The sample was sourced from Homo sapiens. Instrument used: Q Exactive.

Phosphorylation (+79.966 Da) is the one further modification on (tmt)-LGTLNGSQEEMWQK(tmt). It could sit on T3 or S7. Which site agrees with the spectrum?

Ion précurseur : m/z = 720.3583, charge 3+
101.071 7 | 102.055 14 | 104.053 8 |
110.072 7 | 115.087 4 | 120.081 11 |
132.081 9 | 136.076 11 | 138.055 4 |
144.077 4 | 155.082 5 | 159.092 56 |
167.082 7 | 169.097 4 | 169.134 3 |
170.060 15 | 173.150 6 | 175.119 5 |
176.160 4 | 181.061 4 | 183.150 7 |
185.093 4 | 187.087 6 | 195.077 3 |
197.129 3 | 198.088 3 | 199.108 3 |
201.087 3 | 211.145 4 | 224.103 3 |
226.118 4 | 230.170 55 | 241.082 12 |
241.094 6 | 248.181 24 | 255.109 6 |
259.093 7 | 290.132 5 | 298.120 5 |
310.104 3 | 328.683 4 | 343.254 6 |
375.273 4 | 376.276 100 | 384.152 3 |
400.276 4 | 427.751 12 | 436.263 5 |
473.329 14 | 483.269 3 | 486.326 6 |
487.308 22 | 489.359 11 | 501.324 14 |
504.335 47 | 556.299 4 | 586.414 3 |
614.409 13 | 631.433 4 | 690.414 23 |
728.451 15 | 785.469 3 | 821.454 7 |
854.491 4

It sits on S7: (tmt)-LGTLNGS(ph)QEEMWQK(tmt). What is seen for b3 at 501.324, b4 at 614.409 and b5 at 728.451 fits S7 and does not fit T3.

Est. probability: 99%
Fragment annotation:
101.071 Imm-Q
102.055 Imm-E
104.053 Imm-M
159.092 Imm-W
230.170 intact tag
241.082 internal EE-H2O
259.093 internal EE
343.254 b1
376.276 y1
400.276 b2
473.329 a3
486.326 y2-H2O
487.308 y2-NH3
501.324 b3
504.335 y2
586.414 a4
614.409 b4
690.414 y3
728.451 b5
785.469 b6
821.454 y4
854.491 b7-H3PO4